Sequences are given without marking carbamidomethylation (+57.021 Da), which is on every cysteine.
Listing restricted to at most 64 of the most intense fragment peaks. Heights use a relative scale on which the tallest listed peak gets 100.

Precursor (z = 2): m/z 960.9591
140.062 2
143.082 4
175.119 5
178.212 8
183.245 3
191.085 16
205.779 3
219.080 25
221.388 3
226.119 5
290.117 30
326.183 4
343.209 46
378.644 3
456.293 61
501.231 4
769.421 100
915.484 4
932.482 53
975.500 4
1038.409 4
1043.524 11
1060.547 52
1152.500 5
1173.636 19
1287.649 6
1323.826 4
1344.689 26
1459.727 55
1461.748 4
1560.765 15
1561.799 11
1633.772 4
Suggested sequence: SMAATN[Deamidated]GNIQYPTDIPAR
Certainty: confident
Theoretical neutral mass: 1919.9047 Da
Share of listed intensity explained: 88%
Backbone bonds with an ion: 12 of 17
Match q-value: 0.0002
Organism: Trichoplusia ni
Neutral mass: 1919.904 Da
Peaks accounted for:
- int. AA, 143.082
- y1, 175.119
- a2, 191.085
- b2, 219.080
- b3, 290.117
- y3-17, 326.183
- y3, 343.209
- y4, 456.293
- y7, 769.421
- y8, 932.482
- y9-17, 1043.524
- y9, 1060.547
- b11, 1152.500
- y10, 1173.636
- y12, 1344.689
- y13, 1459.727
- y14, 1560.765

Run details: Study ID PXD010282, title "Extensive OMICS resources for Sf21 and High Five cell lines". Organisms in this study: Spodoptera frugiperda and Trichoplusia ni. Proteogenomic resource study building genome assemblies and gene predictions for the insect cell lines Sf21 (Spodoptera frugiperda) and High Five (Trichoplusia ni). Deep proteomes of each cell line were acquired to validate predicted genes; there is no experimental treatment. The sample was digested using trypsin. The software merged each recognised isotope cluster into one peak at charge 1.